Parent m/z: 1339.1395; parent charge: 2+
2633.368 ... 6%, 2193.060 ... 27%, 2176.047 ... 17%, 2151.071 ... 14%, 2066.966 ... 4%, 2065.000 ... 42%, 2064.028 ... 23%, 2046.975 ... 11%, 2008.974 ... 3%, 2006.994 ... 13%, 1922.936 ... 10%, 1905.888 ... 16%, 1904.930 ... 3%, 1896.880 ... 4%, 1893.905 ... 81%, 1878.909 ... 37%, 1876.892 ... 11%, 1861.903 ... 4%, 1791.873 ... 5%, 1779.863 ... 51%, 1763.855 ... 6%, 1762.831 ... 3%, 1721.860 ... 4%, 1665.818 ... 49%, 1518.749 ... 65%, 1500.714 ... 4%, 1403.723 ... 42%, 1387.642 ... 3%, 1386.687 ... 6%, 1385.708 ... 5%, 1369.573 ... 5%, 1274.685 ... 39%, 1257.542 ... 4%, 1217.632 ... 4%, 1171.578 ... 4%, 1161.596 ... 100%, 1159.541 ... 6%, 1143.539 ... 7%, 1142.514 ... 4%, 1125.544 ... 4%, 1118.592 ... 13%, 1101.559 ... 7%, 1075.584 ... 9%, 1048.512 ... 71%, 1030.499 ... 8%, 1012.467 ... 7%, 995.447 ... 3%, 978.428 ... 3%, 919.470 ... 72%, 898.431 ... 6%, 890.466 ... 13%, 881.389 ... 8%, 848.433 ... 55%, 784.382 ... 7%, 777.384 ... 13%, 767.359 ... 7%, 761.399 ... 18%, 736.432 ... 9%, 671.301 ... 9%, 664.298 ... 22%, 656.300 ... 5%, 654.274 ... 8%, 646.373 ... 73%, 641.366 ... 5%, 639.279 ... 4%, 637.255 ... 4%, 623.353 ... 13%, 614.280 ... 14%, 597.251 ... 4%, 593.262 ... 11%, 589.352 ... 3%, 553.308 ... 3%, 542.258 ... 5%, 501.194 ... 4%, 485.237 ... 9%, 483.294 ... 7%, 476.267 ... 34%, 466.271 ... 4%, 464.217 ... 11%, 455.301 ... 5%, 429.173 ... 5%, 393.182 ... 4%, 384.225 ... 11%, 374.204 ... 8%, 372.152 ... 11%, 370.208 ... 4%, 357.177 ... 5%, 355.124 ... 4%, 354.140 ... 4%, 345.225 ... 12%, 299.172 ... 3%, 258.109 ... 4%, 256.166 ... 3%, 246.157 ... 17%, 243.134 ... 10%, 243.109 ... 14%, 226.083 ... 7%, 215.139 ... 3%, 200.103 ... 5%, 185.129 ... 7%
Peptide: IENQEGLNNFDEILEASDGIMVAR
Conf.: 99%
Modified residues: none; Molecular formula: C113H181N31O42S; Theoretical neutral mass: 2676.2701 Da; Error: -2.1 ppm; Backbone bonds with an ion: 21 of 23; Precursor neutral mass: 2676.264 Da
Peak annotations: 215.139 = a2, 243.109 = int(NQ), 243.134 = b2, 246.157 = y2, 258.109 = int(QE), 345.225 = y3, 354.140 = int(ENQ-H2O), 357.177 = b3, 372.152 = int(ENQ), 429.173 = int(NQEG), 476.267 = y4, 485.237 = b4, 501.194 = int(ENQE), 589.352 = y5, 597.251 = b5-NH3, 614.280 = b5, 646.373 = y6, 654.274 = b6-NH3, 671.301 = b6, 761.399 = y7, 767.359 = b7-NH3, 784.382 = b7, 848.433 = y8, 898.431 = b8, 919.470 = y9, 995.447 = b9-NH3, 1012.467 = b9, 1030.499 = y10-H2O, 1048.512 = y10, 1142.514 = b10-NH3, 1159.541 = b10, 1161.596 = y11, 1257.542 = b11-NH3, 1274.685 = y12, 1385.708 = y13-H2O, 1386.687 = y13-NH3, 1403.723 = y13, 1518.749 = y14, 1665.818 = y15, 1762.831 = y16-NH3, 1779.863 = y16, 1876.892 = y17-NH3, 1893.905 = y17, 2006.994 = y18, 2046.975 = y19-NH3, 2064.028 = y19, 2176.047 = y20-NH3, 2193.060 = y20

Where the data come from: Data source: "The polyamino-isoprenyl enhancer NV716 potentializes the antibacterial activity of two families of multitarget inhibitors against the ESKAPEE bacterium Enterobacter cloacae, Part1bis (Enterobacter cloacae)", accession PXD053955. The biological material was derived from Enterobacter cloacae. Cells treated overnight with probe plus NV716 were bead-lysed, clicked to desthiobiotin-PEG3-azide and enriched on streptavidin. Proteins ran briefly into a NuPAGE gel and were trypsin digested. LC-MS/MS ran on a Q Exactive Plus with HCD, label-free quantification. Conditions of this sample: strain: ATCC 23355; material: cell lysate; extract: streptavidin enrichment of click-labelled proteins. Digestion protease: trypsin. Which instrument? Q Exactive Plus. Peaks come from MaxQuant's processed lists, in which most multiply charged fragments are given as 1+.